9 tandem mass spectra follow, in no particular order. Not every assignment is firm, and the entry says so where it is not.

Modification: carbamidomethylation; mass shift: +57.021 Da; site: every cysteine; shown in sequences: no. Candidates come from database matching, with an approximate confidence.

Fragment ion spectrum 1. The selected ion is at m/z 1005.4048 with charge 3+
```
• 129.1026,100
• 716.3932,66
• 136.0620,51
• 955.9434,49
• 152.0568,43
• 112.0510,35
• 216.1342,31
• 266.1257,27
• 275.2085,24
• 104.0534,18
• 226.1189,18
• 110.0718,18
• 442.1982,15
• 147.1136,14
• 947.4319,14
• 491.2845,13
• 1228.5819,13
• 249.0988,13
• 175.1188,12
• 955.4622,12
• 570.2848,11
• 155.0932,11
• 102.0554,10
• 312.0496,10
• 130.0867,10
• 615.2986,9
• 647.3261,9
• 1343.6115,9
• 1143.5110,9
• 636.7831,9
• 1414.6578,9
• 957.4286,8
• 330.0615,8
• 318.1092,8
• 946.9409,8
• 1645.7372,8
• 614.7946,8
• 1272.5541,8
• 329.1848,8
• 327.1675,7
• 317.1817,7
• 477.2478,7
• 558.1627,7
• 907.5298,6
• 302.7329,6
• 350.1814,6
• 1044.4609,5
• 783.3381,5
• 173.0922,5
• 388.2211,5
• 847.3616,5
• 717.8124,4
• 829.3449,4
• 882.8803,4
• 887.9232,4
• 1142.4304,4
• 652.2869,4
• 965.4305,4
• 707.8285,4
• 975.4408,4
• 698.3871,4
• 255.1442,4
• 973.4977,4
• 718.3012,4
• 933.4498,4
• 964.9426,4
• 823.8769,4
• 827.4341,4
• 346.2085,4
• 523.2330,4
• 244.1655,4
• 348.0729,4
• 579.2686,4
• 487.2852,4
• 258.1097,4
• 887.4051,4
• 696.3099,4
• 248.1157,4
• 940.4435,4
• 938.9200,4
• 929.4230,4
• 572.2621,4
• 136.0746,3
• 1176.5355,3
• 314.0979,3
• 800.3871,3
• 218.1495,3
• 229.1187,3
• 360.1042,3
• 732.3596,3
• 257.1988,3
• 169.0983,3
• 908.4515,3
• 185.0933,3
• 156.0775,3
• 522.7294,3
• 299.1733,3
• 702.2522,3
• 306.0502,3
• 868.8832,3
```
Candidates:
1. SKTAVS(ph)EDEDVEMADAS(ph)DEQPQTDKK via the M+1 peak | very high
Formula: C114H187N31O58P2S
Theoretical neutral mass: 3012.1832 Da
Labelled peaks: 102.0554 is imm. E | 104.0534 is imm. M | 129.1026 is y1-H2O | 130.0867 is y1-NH3 | 147.1136 is y1 | 216.1342 is b2 | 257.1988 is y2-H2O | 258.1097 is ADA internal | 275.2085 is y2 | 299.1733 is b3-H2O | 317.1817 is b3 | 318.1092 is MAD internal | 327.1675 is PQT internal | 350.1814 is y6-NH3^2 | 360.1042 is DED internal | 388.2211 is b4 | 442.1982 is PQTD internal | 487.2852 is b5 | 491.2845 is y4 | 522.7294 is b10-H3PO4^2 | 523.2330 is b10-H3PO4^2 iso1 | 570.2848 is PQTDK internal | 572.2621 is b11-H3PO4^2 | 579.2686 is y10-H3PO4^2 | 614.7946 is y11-H3PO4^2 | 615.2986 is y11-H3PO4^2 iso1 | 636.7831 is b12-H3PO4^2 | 698.3871 is y6-H2O | 707.8285 is y13-H3PO4^2 | 716.3932 is y6 | 783.3381 is b7 | 800.3871 is b8-H3PO4 | 827.4341 is y7-NH3 | 887.4051 is y16-H3PO4^2 | 929.4230 is b9-H3PO4 | 973.4977 is y8 | 1044.4609 is b10-H3PO4 | 1142.4304 is b10 | 1143.5110 is b11-H3PO4 | 1228.5819 is y11-H3PO4 | 1272.5541 is b12-H3PO4 | 1343.6115 is y12-H3PO4 | 1414.6578 is y13-H3PO4

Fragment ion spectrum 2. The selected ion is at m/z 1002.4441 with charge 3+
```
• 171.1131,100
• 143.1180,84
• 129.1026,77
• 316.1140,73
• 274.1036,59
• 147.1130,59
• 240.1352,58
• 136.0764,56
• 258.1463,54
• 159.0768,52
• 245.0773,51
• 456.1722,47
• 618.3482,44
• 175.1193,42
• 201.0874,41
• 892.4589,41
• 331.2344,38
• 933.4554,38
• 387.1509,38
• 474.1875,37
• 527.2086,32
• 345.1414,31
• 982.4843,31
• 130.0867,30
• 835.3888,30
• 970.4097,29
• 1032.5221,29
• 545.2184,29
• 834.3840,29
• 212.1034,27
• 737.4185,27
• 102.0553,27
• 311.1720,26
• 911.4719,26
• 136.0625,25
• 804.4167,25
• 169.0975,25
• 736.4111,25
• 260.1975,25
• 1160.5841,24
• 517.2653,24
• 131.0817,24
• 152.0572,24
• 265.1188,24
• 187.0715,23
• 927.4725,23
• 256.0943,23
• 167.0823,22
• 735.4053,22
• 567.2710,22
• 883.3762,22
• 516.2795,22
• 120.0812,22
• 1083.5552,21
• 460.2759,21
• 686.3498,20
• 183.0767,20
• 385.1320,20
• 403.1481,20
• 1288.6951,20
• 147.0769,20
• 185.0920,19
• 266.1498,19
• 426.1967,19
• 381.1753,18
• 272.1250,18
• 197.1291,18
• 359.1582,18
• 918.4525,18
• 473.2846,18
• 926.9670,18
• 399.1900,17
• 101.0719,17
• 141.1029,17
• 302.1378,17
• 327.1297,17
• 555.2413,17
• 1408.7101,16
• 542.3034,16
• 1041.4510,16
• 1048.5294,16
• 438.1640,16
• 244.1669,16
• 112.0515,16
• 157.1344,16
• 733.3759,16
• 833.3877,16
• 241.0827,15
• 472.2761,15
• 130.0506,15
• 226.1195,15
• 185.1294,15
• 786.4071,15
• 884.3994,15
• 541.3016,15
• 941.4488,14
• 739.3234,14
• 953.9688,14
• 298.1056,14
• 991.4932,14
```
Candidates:
1. VASADEAALES(ph)PTES(ph)VKQVEADSAEAIK | moderate
2. VASADEAALES(ph)PT(ph)ESVKQVEADSAEAIK | very low
3. VAS(ph)ADEAALESPTES(ph)VKQVEADSAEAIK | very low
Labelled peaks, assuming the first: 101.0719 is imm. Q | 102.0553 is imm. E | 129.1026 is y1-H2O | 130.0867 is y1-NH3 | 143.1180 is a2 | 147.1130 is y1 | 171.1131 is b2 | 240.1352 is b3-H2O | 256.0943 is SAD-H2O internal | 258.1463 is b3 | 260.1975 is y2 | 272.1250 is EAA internal | 274.1036 is SAD internal | 298.1056 is ADE-H2O internal | 311.1720 is b4-H2O | 316.1140 is ADE internal | 331.2344 is y3 | 345.1414 is ASAD internal | 359.1582 is SAEA internal | 387.1509 is ADEA internal | 403.1481 is SADE internal | 426.1967 is b5-H2O | 460.2759 is y4 | 555.2413 is b6-H2O | 618.3482 is y6 | 733.3759 is y7 | 786.4071 is y8-H2O | 804.4167 is y8 | 833.3877 is y15-H2O^2 | 884.3994 is y16-NH3^2 | 892.4589 is y17-H3PO4^2 | 933.4554 is y9 | 941.4488 is y17^2 | 1032.5221 is y10 | 1160.5841 is y11

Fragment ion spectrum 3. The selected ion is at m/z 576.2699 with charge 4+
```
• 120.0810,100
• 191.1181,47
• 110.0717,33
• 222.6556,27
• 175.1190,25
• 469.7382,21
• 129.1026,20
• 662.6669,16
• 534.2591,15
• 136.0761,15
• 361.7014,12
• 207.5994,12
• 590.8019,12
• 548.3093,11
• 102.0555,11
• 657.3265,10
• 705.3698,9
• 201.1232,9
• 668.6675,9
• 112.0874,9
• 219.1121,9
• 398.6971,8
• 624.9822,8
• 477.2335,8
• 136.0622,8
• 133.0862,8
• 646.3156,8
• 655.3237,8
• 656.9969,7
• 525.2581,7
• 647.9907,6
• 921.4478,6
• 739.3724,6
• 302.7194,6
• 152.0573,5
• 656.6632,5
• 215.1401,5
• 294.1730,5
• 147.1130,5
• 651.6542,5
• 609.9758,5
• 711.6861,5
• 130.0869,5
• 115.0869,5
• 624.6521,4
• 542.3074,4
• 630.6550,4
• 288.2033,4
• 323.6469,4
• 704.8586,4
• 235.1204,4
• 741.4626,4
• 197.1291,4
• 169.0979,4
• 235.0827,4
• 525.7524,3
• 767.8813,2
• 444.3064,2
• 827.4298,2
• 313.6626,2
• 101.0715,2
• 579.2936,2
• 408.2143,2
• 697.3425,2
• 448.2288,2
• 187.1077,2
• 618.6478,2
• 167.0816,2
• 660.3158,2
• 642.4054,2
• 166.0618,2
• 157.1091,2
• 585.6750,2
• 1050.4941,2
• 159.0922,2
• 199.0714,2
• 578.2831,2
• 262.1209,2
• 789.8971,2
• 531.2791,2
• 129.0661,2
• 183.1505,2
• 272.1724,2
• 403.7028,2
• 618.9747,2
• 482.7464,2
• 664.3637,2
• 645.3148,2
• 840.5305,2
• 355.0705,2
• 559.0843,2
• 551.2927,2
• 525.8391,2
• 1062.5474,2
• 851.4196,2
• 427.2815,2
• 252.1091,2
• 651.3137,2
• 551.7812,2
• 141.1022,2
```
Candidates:
1. AFNHRTS(ph)VEIESEYDRLR | moderate
2. AFNHRT(ph)SVEIESEYDRLR | very low
Labelled peaks, assuming the first: 102.0555 is imm. E | 110.0717 is imm. H | 112.0874 is imm. R-NH3 | 120.0810 is imm. F | 136.0761 is imm. Y | 157.1091 is y1-H2O | 175.1190 is y1 | 191.1181 is a2 | 219.1121 is b2 | 222.6556 is y3^2 | 252.1091 is NH internal | 262.1209 is FN internal | 288.2033 is y2 | 294.1730 is HR internal | 313.6626 is b5^2 | 361.7014 is y5^2 | 398.6971 is b7-H3PO4^2 | 408.2143 is NHR internal | 427.2815 is y3-NH3 | 444.3064 is y3 | 448.2288 is b8-H3PO4^2 | 469.7382 is y7^2 | 525.2581 is y8-H2O^2 | 525.7524 is y8-H2O^2 iso1 | 534.2591 is y8^2 | 542.3074 is y4-NH3 | 551.7812 is prec-H3PO4^4 | 590.8019 is y9^2 | 646.3156 is y10-H2O^2 | 655.3237 is y10^2 | 704.8586 is y11^2 | 705.3698 is y5-NH3 | 739.3724 is y12-H3PO4^2 | 789.8971 is y13-H3PO4^2 | 921.4478 is y7-NH3 | 1050.4941 is y8-NH3

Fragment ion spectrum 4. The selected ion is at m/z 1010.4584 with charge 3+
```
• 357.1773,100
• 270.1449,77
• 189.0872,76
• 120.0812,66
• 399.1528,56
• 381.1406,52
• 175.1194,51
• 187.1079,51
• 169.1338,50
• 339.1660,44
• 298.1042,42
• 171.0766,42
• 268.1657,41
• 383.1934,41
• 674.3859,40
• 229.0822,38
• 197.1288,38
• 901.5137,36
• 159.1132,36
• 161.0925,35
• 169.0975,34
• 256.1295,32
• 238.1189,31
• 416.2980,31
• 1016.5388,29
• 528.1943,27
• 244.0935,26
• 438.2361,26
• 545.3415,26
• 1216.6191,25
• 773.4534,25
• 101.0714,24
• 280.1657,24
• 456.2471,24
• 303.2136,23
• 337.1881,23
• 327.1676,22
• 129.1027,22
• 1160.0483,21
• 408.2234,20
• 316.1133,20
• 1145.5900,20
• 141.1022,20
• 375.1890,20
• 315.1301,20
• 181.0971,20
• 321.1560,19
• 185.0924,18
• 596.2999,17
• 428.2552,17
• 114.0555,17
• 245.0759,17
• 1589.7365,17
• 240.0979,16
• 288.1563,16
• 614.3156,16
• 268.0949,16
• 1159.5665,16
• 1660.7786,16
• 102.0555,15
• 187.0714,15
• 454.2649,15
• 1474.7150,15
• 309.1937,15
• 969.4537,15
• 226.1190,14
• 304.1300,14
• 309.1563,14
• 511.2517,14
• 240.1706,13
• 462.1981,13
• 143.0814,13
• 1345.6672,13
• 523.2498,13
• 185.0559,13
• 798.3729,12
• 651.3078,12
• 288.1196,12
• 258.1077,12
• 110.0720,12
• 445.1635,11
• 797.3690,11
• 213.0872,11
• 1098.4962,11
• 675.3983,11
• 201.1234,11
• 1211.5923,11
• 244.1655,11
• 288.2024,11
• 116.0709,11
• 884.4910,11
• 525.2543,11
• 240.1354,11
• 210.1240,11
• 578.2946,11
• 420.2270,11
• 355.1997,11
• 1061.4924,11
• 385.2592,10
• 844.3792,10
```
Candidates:
1. TSVSVGT(ph)PVADQFADEEAEDQVEELRK | high
Formula: C124H198N33O53P
Theoretical neutral mass: 3028.3550 Da
Labelled peaks: 101.0714 is imm. Q | 102.0555 is imm. E | 120.0812 is imm. F | 129.1027 is y1-H2O | 161.0925 is a2 | 171.0766 is b2-H2O | 189.0872 is b2 | 268.1657 is PVA internal | 270.1449 is b3-H2O | 288.1563 is b3 | 298.1042 is ADE-H2O internal | 303.2136 is y2 | 315.1301 is ADQ internal | 316.1133 is ADE internal | 357.1773 is b4-H2O | 375.1890 is b4 | 383.1934 is PVAD internal | 416.2980 is y3 | 445.1635 is ADEE internal | 456.2471 is b5-H2O | 462.1981 is ADQF internal | 511.2517 is PVADQ internal | 545.3415 is y4 | 614.3156 is b7-H3PO4 | 674.3859 is y5 | 675.3983 is y5 iso1 | 773.4534 is y6 | 884.4910 is y7-NH3 | 901.5137 is y7 | 1016.5388 is y8 | 1061.4924 is y18^2 | 1145.5900 is y9 | 1216.6191 is y10 | 1345.6672 is y11 | 1474.7150 is y12 | 1589.7365 is y13 | 1660.7786 is y14

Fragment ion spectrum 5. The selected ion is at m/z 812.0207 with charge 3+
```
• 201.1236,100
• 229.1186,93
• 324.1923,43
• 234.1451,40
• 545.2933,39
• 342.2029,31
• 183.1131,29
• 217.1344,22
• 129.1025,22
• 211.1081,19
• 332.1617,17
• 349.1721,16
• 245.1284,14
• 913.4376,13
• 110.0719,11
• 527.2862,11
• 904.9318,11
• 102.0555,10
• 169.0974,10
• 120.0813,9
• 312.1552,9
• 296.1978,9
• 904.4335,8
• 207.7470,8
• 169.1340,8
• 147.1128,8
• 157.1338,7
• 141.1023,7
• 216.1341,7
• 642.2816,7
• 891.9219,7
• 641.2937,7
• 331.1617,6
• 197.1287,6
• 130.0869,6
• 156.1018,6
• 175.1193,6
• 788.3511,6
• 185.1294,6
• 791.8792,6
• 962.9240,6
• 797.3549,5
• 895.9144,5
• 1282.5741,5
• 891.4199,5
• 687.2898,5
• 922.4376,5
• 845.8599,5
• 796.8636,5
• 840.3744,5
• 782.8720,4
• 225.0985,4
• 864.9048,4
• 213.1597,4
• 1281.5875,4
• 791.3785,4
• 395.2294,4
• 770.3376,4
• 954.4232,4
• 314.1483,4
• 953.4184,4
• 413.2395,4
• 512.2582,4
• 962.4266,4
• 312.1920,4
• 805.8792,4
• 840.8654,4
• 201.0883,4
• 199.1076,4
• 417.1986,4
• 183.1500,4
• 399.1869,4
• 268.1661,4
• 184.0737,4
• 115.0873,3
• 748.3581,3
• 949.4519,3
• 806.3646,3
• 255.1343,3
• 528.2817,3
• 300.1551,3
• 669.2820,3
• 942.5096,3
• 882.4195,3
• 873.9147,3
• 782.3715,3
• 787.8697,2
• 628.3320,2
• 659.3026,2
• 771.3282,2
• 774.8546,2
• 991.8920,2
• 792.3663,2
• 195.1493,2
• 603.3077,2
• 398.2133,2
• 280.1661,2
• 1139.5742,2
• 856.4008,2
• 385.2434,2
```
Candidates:
1. EVLAPFSMS(ph)HTNGRTT(ph)PVDSK | moderate
2. EVLAPFS(ph)MSHTNGRTT(ph)PVDSK | very low
3. EVLAPFSMSHT(ph)NGRTT(ph)PVDSK | very low
4. EVLAPFSMS(ph)HTNGRT(ph)TPVDSK | very low
Labelled peaks, assuming the first: 102.0555 is a1 | 110.0719 is imm. H | 120.0813 is imm. F | 129.1025 is y1-H2O | 130.0869 is y1-NH3 | 141.1023 is AP-CO internal | 147.1128 is y1 | 157.1338 is LA-CO internal | 169.0974 is AP internal | 169.1340 is PV-CO internal | 185.1294 is LA internal | 197.1287 is PV internal | 201.1236 is a2 | 211.1081 is b2-H2O | 213.1597 is VL internal | 216.1341 is y2-H2O | 217.1344 is PF-CO internal | 229.1186 is b2 | 234.1451 is y2 | 245.1284 is PF internal | 312.1552 is PVD internal | 314.1483 is PFS-H2O internal | 324.1923 is b3-H2O | 331.1617 is y3-H2O | 332.1617 is PFS internal | 342.2029 is b3 | 349.1721 is y3 | 385.2434 is a4 | 395.2294 is b4-H2O | 399.1869 is PVDS internal | 413.2395 is b4 | 527.2862 is y5-H2O | 528.2817 is y5-H2O iso1 | 545.2933 is y5 | 628.3320 is y6-H3PO4 | 942.5096 is y9-H3PO4 | 962.4266 is y17-H3PO4^2 | 962.9240 is y17-H3PO4^2 iso1

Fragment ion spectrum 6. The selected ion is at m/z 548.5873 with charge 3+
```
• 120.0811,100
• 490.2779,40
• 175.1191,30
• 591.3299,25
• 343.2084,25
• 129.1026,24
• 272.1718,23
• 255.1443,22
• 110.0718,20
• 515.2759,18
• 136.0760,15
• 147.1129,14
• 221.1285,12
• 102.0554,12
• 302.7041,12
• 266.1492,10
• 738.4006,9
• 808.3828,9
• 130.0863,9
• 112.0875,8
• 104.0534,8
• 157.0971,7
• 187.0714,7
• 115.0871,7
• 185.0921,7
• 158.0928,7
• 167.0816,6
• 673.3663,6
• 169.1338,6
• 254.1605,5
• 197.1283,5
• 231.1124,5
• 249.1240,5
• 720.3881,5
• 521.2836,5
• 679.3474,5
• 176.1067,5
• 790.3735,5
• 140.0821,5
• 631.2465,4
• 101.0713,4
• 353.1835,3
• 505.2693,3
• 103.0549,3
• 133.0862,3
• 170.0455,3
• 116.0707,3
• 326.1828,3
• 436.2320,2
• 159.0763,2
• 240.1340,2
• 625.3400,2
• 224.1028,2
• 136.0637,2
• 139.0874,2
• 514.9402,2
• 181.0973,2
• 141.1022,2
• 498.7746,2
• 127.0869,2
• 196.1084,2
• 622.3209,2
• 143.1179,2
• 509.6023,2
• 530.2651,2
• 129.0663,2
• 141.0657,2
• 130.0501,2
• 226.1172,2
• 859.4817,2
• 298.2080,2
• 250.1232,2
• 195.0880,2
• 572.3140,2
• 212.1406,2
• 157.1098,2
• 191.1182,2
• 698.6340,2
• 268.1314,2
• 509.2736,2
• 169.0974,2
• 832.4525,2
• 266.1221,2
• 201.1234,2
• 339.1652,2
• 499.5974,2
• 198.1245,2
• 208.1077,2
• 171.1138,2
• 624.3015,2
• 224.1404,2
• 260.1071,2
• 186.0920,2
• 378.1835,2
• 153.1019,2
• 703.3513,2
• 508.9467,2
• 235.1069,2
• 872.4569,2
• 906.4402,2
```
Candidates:
1. SPVS(ph)PTAGEFTFAPR | low
2. S(ph)PVSPTAGEFTFAPR | very low
3. SPVSPT(ph)AGEFTFAPR | very low
Labelled peaks, assuming the first: 101.0713 is AG-CO internal | 102.0554 is imm. E | 112.0875 is imm. R-NH3 | 120.0811 is imm. F | 129.0663 is AG internal | 141.1022 is AP-CO internal | 157.0971 is a2 | 157.1098 is y1-H2O | 158.0928 is y1-NH3 | 159.0763 is GE-CO internal | 167.0816 is b2-H2O | 169.0974 is AP internal | 169.1338 is PV-CO internal | 175.1191 is y1 | 185.0921 is b2 | 186.0920 is b2 iso1 | 187.0714 is GE internal | 197.1283 is PV internal | 221.1285 is FT-CO internal | 231.1124 is FT-H2O internal | 249.1240 is FT internal | 250.1232 is FT internal iso1 | 254.1605 is y2-H2O | 255.1443 is y2-NH3 | 266.1492 is b3-H2O | 272.1718 is y2 | 326.1828 is y3-NH3 | 343.2084 is y3 | 353.1835 is b4-H3PO4 | 490.2779 is y4 | 591.3299 is y5 | 622.3209 is b7-H3PO4 | 631.2465 is b6-H2O | 679.3474 is b8-H3PO4 | 720.3881 is y6-H2O | 738.4006 is y6 | 808.3828 is b9-H3PO4 | 906.4402 is y8-H2O

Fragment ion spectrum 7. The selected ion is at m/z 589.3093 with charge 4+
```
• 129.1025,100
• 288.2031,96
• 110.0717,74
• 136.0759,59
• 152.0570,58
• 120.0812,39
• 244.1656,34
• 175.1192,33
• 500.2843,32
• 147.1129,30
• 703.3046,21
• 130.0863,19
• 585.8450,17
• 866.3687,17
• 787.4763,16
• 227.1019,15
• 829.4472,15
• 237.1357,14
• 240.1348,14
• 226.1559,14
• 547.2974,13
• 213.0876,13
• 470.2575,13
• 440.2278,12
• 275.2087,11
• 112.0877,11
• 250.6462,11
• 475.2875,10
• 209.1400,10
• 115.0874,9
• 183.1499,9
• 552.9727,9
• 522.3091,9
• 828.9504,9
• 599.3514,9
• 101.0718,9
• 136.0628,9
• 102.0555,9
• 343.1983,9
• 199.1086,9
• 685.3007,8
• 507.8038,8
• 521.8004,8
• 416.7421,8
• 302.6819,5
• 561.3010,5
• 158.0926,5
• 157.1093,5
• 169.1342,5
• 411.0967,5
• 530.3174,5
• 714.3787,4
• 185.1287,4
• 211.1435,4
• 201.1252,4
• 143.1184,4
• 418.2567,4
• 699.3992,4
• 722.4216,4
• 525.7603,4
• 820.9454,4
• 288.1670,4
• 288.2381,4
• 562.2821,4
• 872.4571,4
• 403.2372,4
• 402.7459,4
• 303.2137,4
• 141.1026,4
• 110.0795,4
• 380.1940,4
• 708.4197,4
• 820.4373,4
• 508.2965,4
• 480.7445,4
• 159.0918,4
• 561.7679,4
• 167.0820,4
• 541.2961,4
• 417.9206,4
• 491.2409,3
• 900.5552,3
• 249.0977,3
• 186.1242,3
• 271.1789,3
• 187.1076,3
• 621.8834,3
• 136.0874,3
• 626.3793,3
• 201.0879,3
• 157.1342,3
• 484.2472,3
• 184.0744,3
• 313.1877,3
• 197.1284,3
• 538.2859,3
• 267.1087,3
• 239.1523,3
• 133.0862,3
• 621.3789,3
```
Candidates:
1. RVFS(ph)GRFPIKVNGTDVPDLR via the M+1 peak | moderate
2. RVFS(ph)GRFPIKVN(deam)GTDVPDLR | very low
Labelled peaks, assuming the first: 112.0877 is imm. R-NH3 | 120.0812 is b2-NH3^2 | 157.1093 is y1-H2O | 158.0926 is y1-NH3 | 175.1192 is y1 | 239.1523 is b2-NH3 | 250.6462 is y4^2 | 271.1789 is y2-NH3 | 288.2031 is y2 | 343.1983 is b6-H3PO4^2 | 500.2843 is y4 | 521.8004 is b9-H3PO4^2 | 522.3091 is b9-H3PO4^2 iso1 | 547.2974 is b14^3 | 562.2821 is b9-NH3^2 | 585.8450 is b10-H3PO4^2 | 599.3514 is y5 | 714.3787 is y6 | 820.4373 is b14^2 | 820.9454 is b14^2 iso1 | 828.9504 is b15-H3PO4^2 | 829.4472 is b15-H3PO4^2 iso1 | 872.4571 is y8

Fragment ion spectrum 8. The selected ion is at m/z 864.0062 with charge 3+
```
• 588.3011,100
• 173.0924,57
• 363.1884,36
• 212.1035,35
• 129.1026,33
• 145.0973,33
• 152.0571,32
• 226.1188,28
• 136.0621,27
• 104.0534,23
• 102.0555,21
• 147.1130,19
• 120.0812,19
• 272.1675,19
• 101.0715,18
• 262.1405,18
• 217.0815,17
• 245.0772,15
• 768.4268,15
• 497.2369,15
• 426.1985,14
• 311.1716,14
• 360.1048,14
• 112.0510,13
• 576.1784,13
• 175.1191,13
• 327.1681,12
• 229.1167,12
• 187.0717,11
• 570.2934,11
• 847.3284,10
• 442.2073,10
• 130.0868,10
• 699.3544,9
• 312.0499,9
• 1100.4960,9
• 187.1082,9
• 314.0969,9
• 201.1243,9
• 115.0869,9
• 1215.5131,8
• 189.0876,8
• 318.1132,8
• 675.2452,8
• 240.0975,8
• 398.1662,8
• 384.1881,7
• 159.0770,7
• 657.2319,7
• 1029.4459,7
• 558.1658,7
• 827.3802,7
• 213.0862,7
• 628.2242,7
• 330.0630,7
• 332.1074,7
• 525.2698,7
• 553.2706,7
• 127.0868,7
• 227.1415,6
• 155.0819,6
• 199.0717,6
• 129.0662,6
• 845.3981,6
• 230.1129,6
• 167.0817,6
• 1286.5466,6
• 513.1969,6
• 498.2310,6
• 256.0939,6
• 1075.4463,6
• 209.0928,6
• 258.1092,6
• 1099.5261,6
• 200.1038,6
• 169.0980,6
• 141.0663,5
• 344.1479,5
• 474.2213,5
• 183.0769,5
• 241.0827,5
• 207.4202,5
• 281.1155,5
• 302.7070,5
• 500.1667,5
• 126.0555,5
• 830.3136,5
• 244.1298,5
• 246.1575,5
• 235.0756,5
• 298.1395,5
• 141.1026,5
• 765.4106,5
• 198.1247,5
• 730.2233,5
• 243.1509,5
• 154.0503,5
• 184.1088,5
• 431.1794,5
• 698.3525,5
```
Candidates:
1. TAVSEDEDVEMADAS(ph)DEQPQTDK | very high
Formula: C99H157N26O51PS
Theoretical neutral mass: 2588.9949 Da
Labelled peaks: 101.0715 is imm. Q | 102.0555 is imm. E | 104.0534 is imm. M | 129.1026 is y1-H2O | 130.0868 is y1-NH3 | 145.0973 is a2 | 147.1130 is y1 | 155.0819 is b2-H2O | 173.0924 is b2 | 244.1298 is y2-H2O | 258.1092 is ADA internal | 262.1405 is y2 | 314.0969 is SED-H2O internal | 318.1132 is MAD internal | 327.1681 is PQT internal | 332.1074 is SED internal | 344.1479 is EDV internal | 360.1048 is DED internal | 363.1884 is y3 | 431.1794 is VSED internal | 474.2213 is y4-NH3 | 570.2934 is y5-H2O | 588.3011 is y5 | 698.3525 is y6-H2O | 830.3136 is y22^3 | 845.3981 is y7 | 847.3284 is b8 | 1029.4459 is y9-H3PO4 | 1075.4463 is b10 | 1100.4960 is y10-H3PO4 | 1215.5131 is y11-H3PO4 | 1286.5466 is y12-H3PO4

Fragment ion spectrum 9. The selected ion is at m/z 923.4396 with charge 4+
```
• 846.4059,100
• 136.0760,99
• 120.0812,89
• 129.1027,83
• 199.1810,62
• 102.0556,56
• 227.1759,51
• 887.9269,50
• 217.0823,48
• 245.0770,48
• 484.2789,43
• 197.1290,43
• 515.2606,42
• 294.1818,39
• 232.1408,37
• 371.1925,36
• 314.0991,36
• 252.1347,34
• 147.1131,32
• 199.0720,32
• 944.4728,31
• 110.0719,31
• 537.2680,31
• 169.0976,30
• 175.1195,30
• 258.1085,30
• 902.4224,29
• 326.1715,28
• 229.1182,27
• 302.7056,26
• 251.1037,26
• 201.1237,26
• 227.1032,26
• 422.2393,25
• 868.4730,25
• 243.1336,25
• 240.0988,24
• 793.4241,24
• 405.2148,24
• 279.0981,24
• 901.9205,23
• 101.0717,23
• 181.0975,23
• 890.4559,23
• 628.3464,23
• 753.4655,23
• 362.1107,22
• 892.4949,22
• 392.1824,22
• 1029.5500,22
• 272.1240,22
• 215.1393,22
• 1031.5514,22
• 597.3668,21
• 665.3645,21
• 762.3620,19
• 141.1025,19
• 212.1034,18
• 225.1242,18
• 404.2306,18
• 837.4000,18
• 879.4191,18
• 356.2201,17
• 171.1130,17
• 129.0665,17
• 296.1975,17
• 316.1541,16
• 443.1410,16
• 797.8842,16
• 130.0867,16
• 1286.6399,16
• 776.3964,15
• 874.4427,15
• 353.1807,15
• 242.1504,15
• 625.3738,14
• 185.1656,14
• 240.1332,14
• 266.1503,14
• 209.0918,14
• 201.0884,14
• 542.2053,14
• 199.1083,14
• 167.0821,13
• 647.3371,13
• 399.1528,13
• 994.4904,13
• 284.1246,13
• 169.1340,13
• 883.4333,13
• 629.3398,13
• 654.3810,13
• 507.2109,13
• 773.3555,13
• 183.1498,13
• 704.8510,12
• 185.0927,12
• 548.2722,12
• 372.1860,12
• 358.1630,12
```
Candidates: no reliable match

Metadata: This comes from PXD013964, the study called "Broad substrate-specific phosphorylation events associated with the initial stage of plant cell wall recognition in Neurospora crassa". The sample originates from Neurospora crassa. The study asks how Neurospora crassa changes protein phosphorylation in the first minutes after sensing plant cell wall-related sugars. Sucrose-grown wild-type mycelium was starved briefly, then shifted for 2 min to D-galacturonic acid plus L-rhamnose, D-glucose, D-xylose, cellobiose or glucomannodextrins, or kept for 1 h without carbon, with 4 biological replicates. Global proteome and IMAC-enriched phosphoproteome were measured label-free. Acquired on Q Exactive.